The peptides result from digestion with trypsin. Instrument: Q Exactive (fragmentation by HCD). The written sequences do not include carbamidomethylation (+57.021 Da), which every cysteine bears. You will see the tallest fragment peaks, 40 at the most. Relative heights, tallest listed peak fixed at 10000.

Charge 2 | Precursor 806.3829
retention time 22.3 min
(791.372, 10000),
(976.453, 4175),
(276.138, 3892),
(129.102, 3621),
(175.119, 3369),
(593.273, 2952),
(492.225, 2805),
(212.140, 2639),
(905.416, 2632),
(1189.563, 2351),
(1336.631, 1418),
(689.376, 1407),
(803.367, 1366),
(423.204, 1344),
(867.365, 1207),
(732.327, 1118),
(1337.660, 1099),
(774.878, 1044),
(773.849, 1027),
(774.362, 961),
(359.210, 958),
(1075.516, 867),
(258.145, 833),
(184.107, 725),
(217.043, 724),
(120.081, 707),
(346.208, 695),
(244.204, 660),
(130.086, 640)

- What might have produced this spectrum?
  M[+15.9949]KFNVANPTTGCQK (99%)

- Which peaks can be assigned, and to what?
  y4	492.225
y5 +T	593.273
y7 +PT	791.372
y8 +N	905.416
y9 +A	976.453
y10 +V	1075.516
y11 +N	1189.563
y12 +F	1336.631
b2 +M[+15.9949]K	276.138
b3 +F	423.204
y1-H2O	129.102
y1-NH3	130.086
y2-NH3	258.145
b2-CH4SO	212.140
b3-CH4SO	359.210
immonium F	120.081